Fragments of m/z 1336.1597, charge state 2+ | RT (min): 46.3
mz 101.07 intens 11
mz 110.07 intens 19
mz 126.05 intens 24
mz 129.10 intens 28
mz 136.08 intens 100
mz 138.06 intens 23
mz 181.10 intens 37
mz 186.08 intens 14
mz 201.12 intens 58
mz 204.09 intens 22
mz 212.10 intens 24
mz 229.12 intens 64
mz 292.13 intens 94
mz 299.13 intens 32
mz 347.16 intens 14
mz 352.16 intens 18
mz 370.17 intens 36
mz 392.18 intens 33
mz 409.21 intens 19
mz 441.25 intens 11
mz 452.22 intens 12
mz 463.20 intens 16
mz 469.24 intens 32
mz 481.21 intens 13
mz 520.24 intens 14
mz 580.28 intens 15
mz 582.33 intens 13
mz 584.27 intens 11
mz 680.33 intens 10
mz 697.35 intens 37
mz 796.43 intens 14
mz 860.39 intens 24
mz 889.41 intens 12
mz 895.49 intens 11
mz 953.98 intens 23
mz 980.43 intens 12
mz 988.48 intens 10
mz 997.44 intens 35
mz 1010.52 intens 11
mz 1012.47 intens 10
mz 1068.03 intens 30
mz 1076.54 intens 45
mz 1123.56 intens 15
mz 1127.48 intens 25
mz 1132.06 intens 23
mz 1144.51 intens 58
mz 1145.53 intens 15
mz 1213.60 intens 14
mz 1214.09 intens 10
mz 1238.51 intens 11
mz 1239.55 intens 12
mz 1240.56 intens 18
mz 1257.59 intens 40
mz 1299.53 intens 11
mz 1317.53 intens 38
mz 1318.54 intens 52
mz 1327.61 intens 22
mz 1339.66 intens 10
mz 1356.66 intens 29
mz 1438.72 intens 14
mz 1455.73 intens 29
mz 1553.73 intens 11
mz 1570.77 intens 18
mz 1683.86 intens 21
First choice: DIYQPNSAVLDVVIFHRDDNNIN
Assignment confidence: 99%
Elemental formula: C117H179N33O39
Monoisotopic mass: 2670.3038 Da
Matched intensity: 64%
Source protein: Allergen Cr-PI (LOC103514781, A0A1S4EI64)
Precursor neutral mass: 2670.305 Da
Fragment ions:
mz 101.07 intens 11 (Q immonium)
mz 110.07 intens 19 (H immonium)
mz 126.05 intens 24 (unassigned)
mz 129.10 intens 28 (unassigned)
mz 136.08 intens 100 (Y immonium)
mz 138.06 intens 23 (unassigned)
mz 181.10 intens 37 (unassigned)
mz 186.08 intens 14 (unassigned)
mz 201.12 intens 58 (a2+)
mz 204.09 intens 22 (unassigned)
mz 212.10 intens 24 (internal PN)
mz 229.12 intens 64 (b2+)
mz 292.13 intens 94 (internal YQ)
mz 299.13 intens 32 (internal PNS)
mz 347.16 intens 14 (unassigned)
mz 352.16 intens 18 (unassigned)
mz 370.17 intens 36 (internal PNSA)
mz 392.18 intens 33 (b3+)
mz 409.21 intens 19 (unassigned)
mz 441.25 intens 11 (unassigned)
mz 452.22 intens 12 (unassigned)
mz 463.20 intens 16 (unassigned)
mz 469.24 intens 32 (internal PNSAV)
mz 481.21 intens 13 (unassigned)
mz 520.24 intens 14 (b4+)
mz 580.28 intens 15 (unassigned)
mz 582.33 intens 13 (internal PNSAVL)
mz 584.27 intens 11 (unassigned)
mz 680.33 intens 10 (unassigned)
mz 697.35 intens 37 (unassigned)
mz 796.43 intens 14 (unassigned)
mz 860.39 intens 24 (y7+)
mz 889.41 intens 12 (b8+)
mz 895.49 intens 11 (unassigned)
mz 953.98 intens 23 (unassigned)
mz 980.43 intens 12 (y8-NH3+)
mz 988.48 intens 10 (b9+)
mz 997.44 intens 35 (y8+)
mz 1010.52 intens 11 (unassigned)
mz 1012.47 intens 10 (unassigned)
mz 1068.03 intens 30 (y19-NH3++)
mz 1076.54 intens 45 (y19++)
mz 1123.56 intens 15 (unassigned)
mz 1127.48 intens 25 (y9-NH3+)
mz 1132.06 intens 23 (y20-NH3++)
mz 1144.51 intens 58 (y9+)
mz 1145.53 intens 15 (unassigned)
mz 1213.60 intens 14 (b21++)
mz 1214.09 intens 10 (unassigned)
mz 1238.51 intens 11 (unassigned)
mz 1239.55 intens 12 (unassigned)
mz 1240.56 intens 18 (y10-NH3+)
mz 1257.59 intens 40 (y10+)
mz 1299.53 intens 11 (unassigned)
mz 1317.53 intens 38 (unassigned)
mz 1318.54 intens 52 (unassigned)
mz 1327.61 intens 22 (unassigned)
mz 1339.66 intens 10 (y11-NH3+)
mz 1356.66 intens 29 (y11+)
mz 1438.72 intens 14 (y12-NH3+)
mz 1455.73 intens 29 (y12+)
mz 1553.73 intens 11 (y13-NH3+)
mz 1570.77 intens 18 (y13+)
mz 1683.86 intens 21 (y14+)

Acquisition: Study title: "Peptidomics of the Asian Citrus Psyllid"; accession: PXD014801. The material is from Diaphorina citri. Protease: none. Data acquired on Orbitrap Fusion Lumos.